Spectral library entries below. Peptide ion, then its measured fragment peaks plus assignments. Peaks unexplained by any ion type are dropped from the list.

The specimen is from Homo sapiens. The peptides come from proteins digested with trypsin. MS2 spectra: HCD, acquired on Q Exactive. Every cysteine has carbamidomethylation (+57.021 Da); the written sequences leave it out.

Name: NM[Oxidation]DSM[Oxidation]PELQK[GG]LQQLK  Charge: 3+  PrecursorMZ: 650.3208
101.072	251	Imm-Q
102.056	186	Imm-E
129.103	856	y1-H2O
130.087	563	y1-NH3
147.113	999	y1
198.088	297	b2-CH4SO
245.059	202	b2-NH3
260.197	388	y2
262.086	542	b2
340.187	206	internal PEL
350.102	190	internal M[Oxidation]DS
370.209	190	internal LQQ
377.112	159	b3
388.257	286	y3
491.791	159	y7-NH3(2+)
498.304	153	y4-H2O
499.290	152	y4-NH3
516.316	447	y4
611.182	408	b5
629.400	609	y5
669.894	894	y10(2+)
871.536	519	y6
982.573	162	y7-NH3
999.596	218	y7
1112.679	210	y8
1338.771	167	y10
1339.775	225	y10 M+1
Reliability: 99%